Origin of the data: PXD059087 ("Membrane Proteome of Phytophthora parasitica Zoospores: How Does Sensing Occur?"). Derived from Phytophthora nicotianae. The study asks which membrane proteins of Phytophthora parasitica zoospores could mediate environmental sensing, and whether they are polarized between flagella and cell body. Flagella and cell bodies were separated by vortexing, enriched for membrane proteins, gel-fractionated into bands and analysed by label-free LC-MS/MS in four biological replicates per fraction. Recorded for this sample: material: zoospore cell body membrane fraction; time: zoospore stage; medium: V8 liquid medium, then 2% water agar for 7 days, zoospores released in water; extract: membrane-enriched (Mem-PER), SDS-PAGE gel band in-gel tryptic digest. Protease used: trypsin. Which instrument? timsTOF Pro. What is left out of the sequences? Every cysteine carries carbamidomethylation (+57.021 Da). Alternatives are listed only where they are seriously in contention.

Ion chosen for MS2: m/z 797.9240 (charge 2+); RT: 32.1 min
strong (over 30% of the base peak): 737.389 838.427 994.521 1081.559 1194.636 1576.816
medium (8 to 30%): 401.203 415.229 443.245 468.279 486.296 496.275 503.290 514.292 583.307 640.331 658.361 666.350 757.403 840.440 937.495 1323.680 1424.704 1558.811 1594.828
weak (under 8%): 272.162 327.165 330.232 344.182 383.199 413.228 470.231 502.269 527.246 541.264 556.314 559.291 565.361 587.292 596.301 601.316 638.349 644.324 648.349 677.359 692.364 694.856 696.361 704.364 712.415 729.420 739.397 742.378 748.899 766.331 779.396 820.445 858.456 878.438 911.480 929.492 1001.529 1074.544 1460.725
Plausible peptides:
  VATELSGVTAYLADGK (firm, 99%)
Mods: none
Precursor error: +5.3 ppm
Share of listed intensity explained: 75%
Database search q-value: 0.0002
Observed mass: 1593.833 Da
Termini: one end was not made by the enzyme
Order not shown by the fragments: V1-A2, L12-K16
What each peak is:
ion	m/z
b3	272.162
internal-TEL	344.182
b4-H2O	383.199
b4	401.203
a5	486.296
b5-H2O	496.275
y5	503.290
b5	514.292
b6-H2O	583.307
b6	601.316
b7-H2O	640.331
y6	666.350
y14-NH3(2+)	704.364
y7	737.389
b8-H2O	739.397
b8	757.403
y8	838.427
b9-H2O	840.440
b9	858.456
b10-H2O	911.480
b10	929.492
y9	937.495
y10	994.521
b11-H2O	1074.544
y11	1081.559
y12	1194.636
y13	1323.680
y14	1424.704
prec	1594.828